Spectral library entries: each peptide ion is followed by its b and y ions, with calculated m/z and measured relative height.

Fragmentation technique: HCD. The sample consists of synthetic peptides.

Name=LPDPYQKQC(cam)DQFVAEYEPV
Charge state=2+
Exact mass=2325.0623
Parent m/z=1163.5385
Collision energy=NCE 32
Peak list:
215.139 : 1000 y2
326.171 : 200 b3
714.346 : 170 b6
910.420 : 120 b15 2+
760.846 : 110 b12 2+
810.380 : 90 b13 2+
118.086 : 70 y1
586.287 : 70 b5
842.441 : 70 b7
1245.557 : 70 b10
1520.684 : 60 b12
1619.752 : 60 b13
687.311 : 50 b11 2+
845.898 : 50 b14 2+
1373.615 : 50 b11
211.144 : 40 b2
970.499 : 40 b8
623.282 : 30 b10 2+
$$$$

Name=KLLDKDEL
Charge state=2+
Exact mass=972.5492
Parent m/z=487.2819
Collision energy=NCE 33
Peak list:
732.377 : 1000 y6
619.293 : 606 y5
845.461 : 515 y7
504.266 : 485 y4
470.297 : 364 b4
357.213 : 212 b6 2+
132.102 : 182 y1
242.186 : 182 b2
355.270 : 121 b3
421.735 : 121 b7 2+
713.419 : 91 b6
842.462 : 91 b7
598.392 : 61 b5
$$$$

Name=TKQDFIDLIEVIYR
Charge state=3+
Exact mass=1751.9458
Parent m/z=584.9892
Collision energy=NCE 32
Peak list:
679.377 : 1000 y5
550.335 : 460 y4
451.266 : 270 y3
848.415 : 270 b7
792.461 : 240 y6
961.499 : 210 b8
338.182 : 180 y2
620.304 : 110 b5
175.119 : 100 y1
424.711 : 80 b7 2+
733.388 : 70 b6
1020.572 : 70 y8
230.150 : 50 b2
473.235 : 40 b4
905.545 : 40 y7
358.208 : 30 b3
481.253 : 30 b8 2+
226.137 : 20 y3 2+
396.734 : 20 y6 2+
1074.583 : 20 b9
1203.626 : 20 b10
$$$$

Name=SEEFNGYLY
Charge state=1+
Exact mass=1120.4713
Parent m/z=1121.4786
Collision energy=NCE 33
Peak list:
346.124 : 1000 b3
217.082 : 960 b2
664.257 : 320 b6
295.165 : 230 y2
493.193 : 170 b4
182.081 : 70 y1
827.321 : 60 b7
$$$$

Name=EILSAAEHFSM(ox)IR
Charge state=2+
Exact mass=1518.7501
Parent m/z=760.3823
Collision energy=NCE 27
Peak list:
639.319 : 1000 y11 2+
243.134 : 670 b2
582.777 : 640 y10 2+
806.398 : 560 y6
1006.477 : 520 y8
1164.547 : 490 y10
935.440 : 380 y7
669.339 : 370 y5
1077.515 : 310 y9
522.270 : 270 y4
1277.631 : 230 y11
175.119 : 170 y1
356.218 : 170 b3
539.261 : 160 y9 2+
695.861 : 150 y12 2+
851.426 : 140 b8
503.742 : 120 y8 2+
443.250 : 100 b4
585.324 : 100 b6
998.494 : 100 b9
714.367 : 90 b7
403.703 : 70 y6 2+
514.287 : 70 b5
288.203 : 60 y2
435.238 : 50 y3
468.224 : 40 y7 2+
1232.562 : 30 b11
1345.646 : 30 b12
1085.526 : 20 b10
$$$$

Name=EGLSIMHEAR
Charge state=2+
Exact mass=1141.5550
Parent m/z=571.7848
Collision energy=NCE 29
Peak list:
643.298 : 1000 y5
843.414 : 710 y7
512.258 : 610 y4
756.382 : 380 y6
422.211 : 330 y7 2+
187.071 : 240 b2
246.156 : 240 y2
175.119 : 230 y1
375.199 : 200 y3
507.263 : 180 y9 2+
478.753 : 140 y8 2+
387.187 : 110 b4
300.155 : 100 b3
378.695 : 90 y6 2+
322.153 : 80 y5 2+
956.498 : 70 y8
768.371 : 30 b7
1013.520 : 30 y9
500.271 : 20 b5
897.413 : 20 b8
968.451 : 20 b9
$$$$

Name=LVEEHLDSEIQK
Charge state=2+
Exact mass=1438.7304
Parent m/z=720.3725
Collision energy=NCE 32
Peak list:
1052.490 : 1000 b9
832.441 : 860 y7
213.160 : 850 b2
719.357 : 740 y6
969.500 : 740 y8
614.296 : 670 y10 2+
485.254 : 650 y8 2+
608.304 : 610 b5
1227.585 : 590 y10
275.171 : 580 y2
147.113 : 570 y1
604.330 : 530 y5
663.830 : 490 y11 2+
1165.573 : 480 b10
721.388 : 440 b6
836.415 : 400 b7
1098.543 : 320 y9
388.255 : 310 y3
342.202 : 280 b3
549.775 : 270 y9 2+
923.447 : 190 b8
1293.632 : 190 b11
471.245 : 110 b4
517.298 : 80 y4
526.748 : 60 b9 2+
1326.654 : 40 y11
462.227 : 20 b8 2+
$$$$

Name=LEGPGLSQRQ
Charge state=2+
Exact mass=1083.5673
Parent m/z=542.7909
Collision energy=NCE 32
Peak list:
842.448 : 1000 y8
518.268 : 830 y4
393.217 : 500 y7 2+
688.374 : 480 y6
421.728 : 330 y8 2+
785.426 : 280 y7
243.134 : 260 b2
631.352 : 190 y5
971.490 : 180 y9
431.236 : 110 y3
300.155 : 100 b3
147.076 : 60 y1
303.178 : 60 y2
454.230 : 20 b5
567.314 : 10 b6
938.505 : 10 b9
$$$$

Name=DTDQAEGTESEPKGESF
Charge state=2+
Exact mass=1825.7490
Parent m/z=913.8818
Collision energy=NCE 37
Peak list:
664.330 : 1000 y6
217.082 : 330 b2
567.277 : 140 y5
253.118 : 130 y2
332.109 : 130 b3
460.167 : 130 b4
531.205 : 130 b5
166.086 : 100 y1
880.405 : 80 y8
1167.516 : 70 y11
793.373 : 40 y7
1009.447 : 40 y9
1296.559 : 20 y12
$$$$

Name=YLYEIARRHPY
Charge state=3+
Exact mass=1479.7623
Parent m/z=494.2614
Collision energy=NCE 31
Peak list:
602.815 : 1000 y9 2+
659.357 : 360 y10 2+
521.283 : 110 y8 2+
182.081 : 60 y1
277.155 : 40 b2
279.134 : 40 y2
456.762 : 40 y7 2+
$$$$

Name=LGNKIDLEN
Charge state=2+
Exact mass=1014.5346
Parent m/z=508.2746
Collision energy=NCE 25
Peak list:
133.061 : 1000 y1
883.488 : 940 b8
902.458 : 350 y8
754.446 : 320 b7
641.362 : 190 b6
845.436 : 140 y7
442.248 : 130 b8 2+
262.103 : 110 y2
526.335 : 100 b5
171.113 : 80 b2
413.251 : 40 b4
$$$$